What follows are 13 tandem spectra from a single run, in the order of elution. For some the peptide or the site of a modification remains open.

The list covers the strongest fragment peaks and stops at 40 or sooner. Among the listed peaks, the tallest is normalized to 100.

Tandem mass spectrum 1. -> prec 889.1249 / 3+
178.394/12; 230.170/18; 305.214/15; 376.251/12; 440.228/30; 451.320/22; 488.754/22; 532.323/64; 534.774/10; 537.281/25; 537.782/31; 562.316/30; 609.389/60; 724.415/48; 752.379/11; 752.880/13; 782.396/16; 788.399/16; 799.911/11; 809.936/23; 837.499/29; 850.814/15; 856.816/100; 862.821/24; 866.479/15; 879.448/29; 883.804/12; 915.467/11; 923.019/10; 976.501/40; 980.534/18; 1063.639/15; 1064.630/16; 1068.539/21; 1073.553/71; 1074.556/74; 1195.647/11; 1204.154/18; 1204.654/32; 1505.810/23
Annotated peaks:
whole tag 305.214
y8²⁺ 440.228
y9²⁺ 488.754
b6²⁺ 534.774
y10²⁺ 537.281
y10²⁺ M+1 537.782
b11-H2O²⁺ 752.379
b11-H2O²⁺ M+1 752.880
y7 782.396
y8 879.448
y9 976.501
b6 1068.539
y10 1073.553
y10 M+1 1074.556
Ranking: {"[+304.2071]-TRS[+79.9663]EPLPPSATAPPPPGPMQPR": 0.50, "[+304.2071]-T[+79.9663]RSEPLPPSATAPPPPGPMQPR": 0.10}
Too few site-determining ions to place the modification firmly.

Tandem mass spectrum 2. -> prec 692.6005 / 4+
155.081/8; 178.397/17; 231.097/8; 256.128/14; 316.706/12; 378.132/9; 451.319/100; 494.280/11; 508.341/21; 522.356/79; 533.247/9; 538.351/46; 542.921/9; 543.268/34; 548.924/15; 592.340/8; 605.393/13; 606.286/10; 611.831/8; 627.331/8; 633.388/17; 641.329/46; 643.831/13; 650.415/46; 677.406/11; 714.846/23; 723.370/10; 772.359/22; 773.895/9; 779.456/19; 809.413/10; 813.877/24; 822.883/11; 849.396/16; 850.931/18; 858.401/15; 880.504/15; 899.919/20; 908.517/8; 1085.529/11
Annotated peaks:
int(TE) 231.097
y1 451.319
b6-H3PO4²⁺ 494.280
y2 522.356
b6²⁺ 543.268
b8-H3PO4²⁺ 592.340
y3-NH3 633.388
b8²⁺ 641.329
y3 650.415
b9²⁺ 714.846
b10-H3PO4²⁺ 723.370
b10²⁺ 772.359
b11-H3PO4²⁺ 773.895
y4 779.456
b12-H3PO4²⁺ 809.413
b11-H2O²⁺ 813.877
b11²⁺ 822.883
b12-H2O²⁺ 849.396
b12²⁺ 858.401
y5 880.504
b13-H2O²⁺ 899.919
b6 1085.529
Ranking: {"[+304.2071]-RSLS[+79.9663]EQPVM[+15.9949]DTATATEQAK[+304.2071]": 0.75, "[+304.2071]-RS[+79.9663]LSEQPVM[+15.9949]DTATATEQAK[+304.2071]": 0.20}
Too few site-determining ions to place the modification firmly.

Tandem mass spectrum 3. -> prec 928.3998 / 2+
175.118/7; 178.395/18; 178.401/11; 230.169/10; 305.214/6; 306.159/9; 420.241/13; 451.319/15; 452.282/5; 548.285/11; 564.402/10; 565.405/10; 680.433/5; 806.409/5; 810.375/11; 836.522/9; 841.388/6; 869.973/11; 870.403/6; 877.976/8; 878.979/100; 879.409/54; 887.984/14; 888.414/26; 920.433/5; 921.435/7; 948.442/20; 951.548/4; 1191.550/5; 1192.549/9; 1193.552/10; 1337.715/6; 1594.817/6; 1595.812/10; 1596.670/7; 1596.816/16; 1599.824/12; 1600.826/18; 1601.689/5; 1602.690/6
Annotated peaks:
y1 175.118
whole tag 305.214
y2 306.159
b1 452.282
y4 548.285
b4-H3PO4 810.375
parent-H3PO4²⁺ 879.409
y8 948.442
Ranking: {"[+304.2071]-FC[+57.0215]ES[+79.9663]PTSDLEMR": 0.90}
Bonds covered: 5 of 11
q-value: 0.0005
Order not fixed by the main ion series: C2-S4, P5-D8, L9-E10

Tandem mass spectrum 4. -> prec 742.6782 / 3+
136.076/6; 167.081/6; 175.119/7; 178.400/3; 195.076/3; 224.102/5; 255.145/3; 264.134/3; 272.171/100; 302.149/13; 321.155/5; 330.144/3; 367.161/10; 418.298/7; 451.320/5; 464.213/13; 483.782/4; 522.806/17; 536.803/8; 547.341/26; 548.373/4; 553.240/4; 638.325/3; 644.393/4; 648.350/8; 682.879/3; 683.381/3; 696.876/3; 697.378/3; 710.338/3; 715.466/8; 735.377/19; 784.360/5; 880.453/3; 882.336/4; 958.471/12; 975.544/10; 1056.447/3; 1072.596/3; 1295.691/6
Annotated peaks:
imm(Y) 136.076
y1 175.119
y2-NH3 255.145
y2 272.171
int(PPGD) 367.161
b1 418.298
int(PPPGD) 464.213
b2 547.341
y6 638.325
b3 644.393
y7 735.377
y10-H3PO4 958.471
b6-H3PO4 975.544
y10 1056.447
b7-H3PO4 1072.596
Ranking: {"[+304.2071]-LEPVYS[+79.9663]PPGS[+79.9663]PPPGDPR": 0.99}
Bonds covered: 8 of 16
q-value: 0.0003
Order not fixed by the main ion series: V4-P7, P8-S10, P12-D15

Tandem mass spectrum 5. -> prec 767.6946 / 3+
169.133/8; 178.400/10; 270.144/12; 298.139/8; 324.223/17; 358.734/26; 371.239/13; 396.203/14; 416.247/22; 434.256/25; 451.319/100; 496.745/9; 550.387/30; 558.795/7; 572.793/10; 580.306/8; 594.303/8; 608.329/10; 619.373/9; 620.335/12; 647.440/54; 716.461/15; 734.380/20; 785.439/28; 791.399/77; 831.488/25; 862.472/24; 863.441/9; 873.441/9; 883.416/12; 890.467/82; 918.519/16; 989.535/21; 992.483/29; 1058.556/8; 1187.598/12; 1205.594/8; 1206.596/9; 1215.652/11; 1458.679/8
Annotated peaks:
y3²⁺ 324.223
y4-H3PO4²⁺ 358.734
y5-H3PO4²⁺ 416.247
b1 434.256
y1 451.319
y2 550.387
b2 620.335
y3 647.440
y4-H3PO4 716.461
b3 734.380
b4 791.399
y5-H3PO4 831.488
a5 862.472
b5-NH3 873.441
b5 890.467
y6-H3PO4 918.519
b6 989.535
b7-H3PO4 1058.556
b8-H3PO4 1187.598
Ranking: {"[+304.2071]-EWNGVVS[+79.9663]ESDS[+79.9663]PVK[+304.2071]": 0.99}
Bonds covered: 9 of 13
Order not fixed by the main ion series: S7-S11

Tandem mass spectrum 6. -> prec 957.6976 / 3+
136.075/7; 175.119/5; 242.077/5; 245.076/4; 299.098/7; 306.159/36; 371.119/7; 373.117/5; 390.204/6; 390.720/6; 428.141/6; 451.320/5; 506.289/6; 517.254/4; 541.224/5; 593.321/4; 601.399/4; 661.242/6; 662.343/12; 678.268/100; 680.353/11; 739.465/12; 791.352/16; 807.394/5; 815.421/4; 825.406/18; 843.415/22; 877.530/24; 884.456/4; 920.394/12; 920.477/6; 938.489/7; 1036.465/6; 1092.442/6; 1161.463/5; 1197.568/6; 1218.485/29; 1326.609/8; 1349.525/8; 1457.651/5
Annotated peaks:
imm(Y) 136.075
y1 175.119
int(DE) 245.076
y2 306.159
int(PC[+57.0215]D) 373.117
b2 506.289
b3 593.321
y5-NH3 661.242
b4-H2O 662.343
y5 678.268
b4 680.353
y6 791.352
a5 815.421
b5-H2O 825.406
b5 843.415
y7 920.394
b6-H2O 938.489
y9 1092.442
y10-H3PO4 1161.463
b9-H3PO4 1197.568
y11-H3PO4 1218.485
b10-H3PO4 1326.609
y12-H3PO4 1349.525
b11-H3PO4 1457.651
Ranking: {"[+304.2071]-SNSSYLGS[+79.9663]DEMGS[+79.9663]GDELPC[+57.0215]DMR": 0.85, "[+304.2071]-SNSS[+79.9663]YLGSDEMGS[+79.9663]GDELPC[+57.0215]DMR": 0.15}
Too few site-determining ions to place the modification firmly.
Bonds covered: 10 of 21
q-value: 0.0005
Order not fixed by the main ion series: S1-N2, L6-S13, G14-D15, P18-D20

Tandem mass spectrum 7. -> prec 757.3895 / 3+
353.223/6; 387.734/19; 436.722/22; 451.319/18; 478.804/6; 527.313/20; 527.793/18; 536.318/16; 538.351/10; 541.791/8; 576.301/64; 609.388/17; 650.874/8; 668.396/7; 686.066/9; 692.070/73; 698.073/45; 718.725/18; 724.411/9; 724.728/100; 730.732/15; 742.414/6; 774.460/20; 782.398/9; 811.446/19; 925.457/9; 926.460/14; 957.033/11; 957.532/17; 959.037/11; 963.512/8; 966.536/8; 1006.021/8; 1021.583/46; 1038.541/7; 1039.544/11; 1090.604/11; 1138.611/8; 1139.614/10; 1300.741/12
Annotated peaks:
b3²⁺ 353.223
b4-H3PO4²⁺ 387.734
b4²⁺ 436.722
y1 451.319
y2 538.351
b6²⁺ 541.791
b7-H3PO4²⁺ 576.301
y3 609.388
y10-H3PO4²⁺ 650.874
y4 724.411
parent-H3PO4³⁺ 724.728
b4-H3PO4 774.460
b11-H3PO4²⁺ 782.398
y5 811.446
y7 1021.583
y8-H3PO4 1090.604
y10-H3PO4 1300.741
Ranking: {"[+304.2071]-MLRS[+79.9663]PIS[+79.9663]PLSDASK[+304.2071]": 0.99}
Bonds covered: 9 of 13
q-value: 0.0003
Order not fixed by the main ion series: M1-R3, P5-I6, P8-L9

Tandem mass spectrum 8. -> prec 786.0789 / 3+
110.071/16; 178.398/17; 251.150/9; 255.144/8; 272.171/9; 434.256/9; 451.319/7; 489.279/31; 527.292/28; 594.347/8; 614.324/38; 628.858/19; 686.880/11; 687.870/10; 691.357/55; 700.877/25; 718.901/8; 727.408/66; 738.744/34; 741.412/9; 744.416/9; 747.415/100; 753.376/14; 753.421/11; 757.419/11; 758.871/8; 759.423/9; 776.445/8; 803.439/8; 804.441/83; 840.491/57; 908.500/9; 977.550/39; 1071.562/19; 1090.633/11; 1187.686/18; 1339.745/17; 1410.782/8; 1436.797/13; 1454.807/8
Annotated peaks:
imm(H) 110.071
int(LH) 251.150
y2-NH3 255.144
y2 272.171
b1 434.256
y9²⁺ 489.279
y5 527.292
y11²⁺ 594.347
y6 614.324
y12-H3PO4²⁺ 628.858
b4 691.357
y7 727.408
parent-H3PO4³⁺ 753.421
b11²⁺ 758.871
a5 776.445
b5 804.441
y8 840.491
y9 977.550
b8-H3PO4 1071.562
y10 1090.633
y11 1187.686
y14-H3PO4 1454.807
Ranking: {"[+304.2071]-EAGELPTS[+79.9663]PLHLLSPGTPR": 0.98}
Bonds covered: 11 of 18
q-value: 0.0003
Order not fixed by the main ion series: A2-E4, P6-S8, P15-T17, P18-R19

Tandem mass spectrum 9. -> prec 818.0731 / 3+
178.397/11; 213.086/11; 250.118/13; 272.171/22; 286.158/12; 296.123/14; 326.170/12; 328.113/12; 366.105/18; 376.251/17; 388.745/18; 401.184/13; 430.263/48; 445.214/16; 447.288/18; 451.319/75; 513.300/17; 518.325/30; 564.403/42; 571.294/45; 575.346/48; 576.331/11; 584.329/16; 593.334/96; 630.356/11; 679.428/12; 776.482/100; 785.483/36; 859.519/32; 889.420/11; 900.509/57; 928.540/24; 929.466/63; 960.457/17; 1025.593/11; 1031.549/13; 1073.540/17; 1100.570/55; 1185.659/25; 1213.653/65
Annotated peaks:
int(PD) 213.086
int(PLD) 326.170
int(PST[+79.9663]) 366.105
b1 376.251
y4²⁺ 388.745
y5-H3PO4²⁺ 430.263
b2 447.288
y1 451.319
b3 518.325
y2 564.403
y7²⁺ 571.294
b4 575.346
y3 679.428
y4 776.482
b6 785.483
y5-H3PO4 859.519
b7 900.509
b8 1031.549
b9-H3PO4 1100.570
b10-H3PO4 1213.653
Ranking: {"[+304.2071]-AAAGPLDMS[+79.9663]LPST[+79.9663]PDIK[+304.2071]": 0.95}
Bonds covered: 12 of 16
Order not fixed by the main ion series: P5-L6, S9-L10, P11-T13

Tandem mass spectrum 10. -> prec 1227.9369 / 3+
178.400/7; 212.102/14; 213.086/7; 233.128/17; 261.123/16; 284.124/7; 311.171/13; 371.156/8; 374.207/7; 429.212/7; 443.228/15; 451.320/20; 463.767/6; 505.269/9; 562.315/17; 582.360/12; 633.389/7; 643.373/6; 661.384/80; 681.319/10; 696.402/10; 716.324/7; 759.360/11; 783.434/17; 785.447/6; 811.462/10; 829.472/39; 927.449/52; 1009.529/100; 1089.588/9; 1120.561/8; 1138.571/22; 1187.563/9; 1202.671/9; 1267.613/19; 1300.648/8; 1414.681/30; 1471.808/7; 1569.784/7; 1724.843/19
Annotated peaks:
int(PN) 212.102
int(PD) 213.086
int(PY-CO) 233.128
int(PY) 261.123
int(PDA) 284.124
int(PNV) 311.171
int(PDAS) 371.156
int(PYI) 374.207
int(PAPY) 429.212
y1 451.320
y6²⁺ 505.269
b3-H3PO4 562.315
y2 582.360
b4-H3PO4 661.384
y3 696.402
int(PNVFEE) 716.324
b4 759.360
y4 783.434
b6-H3PO4 829.472
b6 927.449
y6 1009.529
b8-H3PO4 1089.588
y7-H2O 1120.561
y7 1138.571
b8 1187.563
b9-H3PO4 1202.671
y8 1267.613
b9 1300.648
y9 1414.681
b12-H2O 1569.784
y12 1724.843
Ranking: {"[+304.2071]-STS[+79.9663]VPAPYISVTPDASPNVFEEPESNMK[+304.2071]": 0.60, "[+304.2071]-ST[+79.9663]SVPAPYISVTPDASPNVFEEPESNMK[+304.2071]": 0.20, "[+304.2071]-S[+79.9663]TSVPAPYISVTPDASPNVFEEPESNMK[+304.2071]": 0.20}
Too few site-determining ions to place the modification firmly.

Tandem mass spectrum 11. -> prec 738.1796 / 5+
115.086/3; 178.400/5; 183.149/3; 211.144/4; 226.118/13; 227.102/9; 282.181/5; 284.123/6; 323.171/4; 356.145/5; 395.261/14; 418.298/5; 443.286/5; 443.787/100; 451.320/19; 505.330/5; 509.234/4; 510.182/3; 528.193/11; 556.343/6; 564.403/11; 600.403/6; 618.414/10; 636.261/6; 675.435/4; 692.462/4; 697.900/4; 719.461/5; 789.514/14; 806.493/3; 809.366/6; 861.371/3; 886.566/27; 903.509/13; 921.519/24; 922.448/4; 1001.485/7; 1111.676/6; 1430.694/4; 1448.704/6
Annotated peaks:
int(PL-CO) 183.149
int(PL) 211.144
int(PQ) 226.118
int(PE) 227.102
int(PLA) 282.181
int(GPE) 284.123
int(PQP) 323.171
int(PEE) 356.145
y4²⁺ 395.261
b1 418.298
y5²⁺ 443.787
y1 451.320
b2 505.330
int(PGEPQ) 509.234
int(PEEGD) 528.193
y7²⁺ 556.343
y2 564.403
b3-H2O 600.403
b3 618.414
y3-NH3 675.435
y3 692.462
y10²⁺ 697.900
b4 719.461
y4 789.514
b5 806.493
y5 886.566
b6-H2O 903.509
b6 921.519
y7 1111.676
b11-H2O 1430.694
b11 1448.704
Ranking: {"[+304.2071]-LSLTSDPEEGDPLALGPES[+79.9663]PGEPQPPQLK[+304.2071]": 0.99}
Bonds covered: 14 of 28
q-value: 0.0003
Order not fixed by the main ion series: P7-D11, P12-S19, P20-E22, P23-Q24

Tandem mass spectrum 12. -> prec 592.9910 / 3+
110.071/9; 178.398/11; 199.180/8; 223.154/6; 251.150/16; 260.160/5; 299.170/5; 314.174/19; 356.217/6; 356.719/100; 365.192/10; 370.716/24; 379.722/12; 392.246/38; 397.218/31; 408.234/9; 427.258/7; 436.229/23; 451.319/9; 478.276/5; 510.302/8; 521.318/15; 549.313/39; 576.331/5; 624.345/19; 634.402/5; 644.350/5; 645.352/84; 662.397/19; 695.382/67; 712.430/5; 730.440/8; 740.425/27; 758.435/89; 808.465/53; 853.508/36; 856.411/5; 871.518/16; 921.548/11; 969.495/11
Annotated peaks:
imm(H) 110.071
int(LH-CO) 223.154
int(LH) 251.150
y2 260.160
int(IAN) 299.170
int(NLH) 365.192
b1 392.246
y3 397.218
int(ANLH) 436.229
int(NLHL) 478.276
y4 510.302
b3 576.331
y5 624.345
b4-H3PO4 645.352
y6 695.382
b5-H3PO4 758.435
y7 808.465
b5 856.411
b6-H3PO4 871.518
y8 921.548
b6 969.495
Ranking: {"[+304.2071]-SPSS[+79.9663]LLIANLHLQ": 0.95, "[+304.2071]-SPS[+79.9663]SLLIANLHLQ": 0.05}
Too few site-determining ions to place the modification firmly.
Bonds covered: 9 of 12
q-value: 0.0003
Order not fixed by the main ion series: P2-S3, S4-L5, L12-Q13

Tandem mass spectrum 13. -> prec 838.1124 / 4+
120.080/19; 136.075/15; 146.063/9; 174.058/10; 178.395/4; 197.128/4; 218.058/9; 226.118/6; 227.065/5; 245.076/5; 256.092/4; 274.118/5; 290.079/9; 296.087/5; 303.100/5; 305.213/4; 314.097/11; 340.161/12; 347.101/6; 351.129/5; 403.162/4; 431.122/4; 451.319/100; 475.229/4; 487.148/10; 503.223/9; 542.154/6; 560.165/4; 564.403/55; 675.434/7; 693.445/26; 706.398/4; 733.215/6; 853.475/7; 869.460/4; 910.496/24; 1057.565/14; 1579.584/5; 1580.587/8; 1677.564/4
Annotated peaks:
imm(F) 120.080
imm(Y) 136.075
a1 146.063
b1 174.058
int(GC[+57.0215]) 218.058
int(PQ) 226.118
int(ED-H2O) 227.065
int(ED) 245.076
int(C[+57.0215]E) 290.079
b2 303.100
whole tag 305.213
int(PQN) 340.161
int(GC[+57.0215]E) 347.101
int(C[+57.0215]EL) 403.162
y1 451.319
b4-H3PO4 487.148
int(PQNY) 503.223
y2 564.403
y3-H2O 675.434
y3 693.445
int(PLRPQN) 706.398
b6-H3PO4 733.215
y4 853.475
y5 910.496
y6 1057.565
b13-H3PO4 1579.584
b13-H3PO4 M+1 1580.587
b13 1677.564
Ranking: {"[+42.0106]-MEDS[+79.9663]MDMDM[+15.9949]SPLRPQNYLFGC[+57.0215]ELK[+304.2071]": 0.35, "[+42.0106]-MEDS[+79.9663]MDM[+15.9949]DMSPLRPQNYLFGC[+57.0215]ELK[+304.2071]": 0.30, "[+42.0106]-MEDSMDM[+15.9949]DMS[+79.9663]PLRPQNYLFGC[+57.0215]ELK[+304.2071]": 0.20}
Too few site-determining ions to place the modification firmly.

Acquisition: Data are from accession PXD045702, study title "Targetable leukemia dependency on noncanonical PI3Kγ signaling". Organism(s): Homo sapiens. Urea lysis, reduction/alkylation, LysC/trypsin digestion, TMTpro-18plex labelling, Fe-NTA phosphopeptide enrichment (mini-phos), StageTip desalting; nanoLC on Accucore C18 column, Orbitrap Fusion Lumos with FAIMSpro, high-resolution MS2. Conditions of this sample: extract: phosphopeptide enrichment (Fe-NTA). Digestion protease: trypsin. For these measurements the instrument was Orbitrap Fusion Lumos and fragmentation was done by HCD.